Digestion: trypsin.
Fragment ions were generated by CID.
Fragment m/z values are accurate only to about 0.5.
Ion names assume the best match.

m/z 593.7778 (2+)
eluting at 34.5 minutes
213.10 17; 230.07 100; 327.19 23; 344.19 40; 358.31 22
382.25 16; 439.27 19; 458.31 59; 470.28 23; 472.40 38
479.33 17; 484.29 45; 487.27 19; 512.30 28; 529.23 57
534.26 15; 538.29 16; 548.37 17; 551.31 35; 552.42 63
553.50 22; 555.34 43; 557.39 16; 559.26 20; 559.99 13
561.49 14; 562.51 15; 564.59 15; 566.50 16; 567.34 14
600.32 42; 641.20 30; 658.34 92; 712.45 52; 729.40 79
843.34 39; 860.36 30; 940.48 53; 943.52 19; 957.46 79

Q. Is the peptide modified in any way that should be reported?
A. Negative.

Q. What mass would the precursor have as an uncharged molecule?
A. 1185.541 Da, from (m/z − 1.00728) × 2.

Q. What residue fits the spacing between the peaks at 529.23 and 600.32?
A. It works out to 71.09, which fits alanine (A) (residue mass 71.04).

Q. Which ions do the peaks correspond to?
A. y2 +PN (230.07), y3 +N (344.19), y6 +AEN (658.34), y8 +MA (860.36), b3 +VLN (327.19), b5 +MA (529.23), b6 +A (600.32), b8 +EN (843.34), b9 +N (957.46), y6-NH3 (641.20), b5-NH3 (512.30), b9-NH3 (940.48), b2 or y2-NH3 (213.10), b4 or y4 (458.31), y7 or b7 (729.40)

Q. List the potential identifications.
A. VLNMAAENNPN
ID confidence: confident
Alternative assignments: -

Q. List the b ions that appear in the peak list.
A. b3, b5, b6, b8 and b9.

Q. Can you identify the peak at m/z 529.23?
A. The signal at m/z 529.23 is annotated b5: the first 5 residues (VLNMA), charge 1+.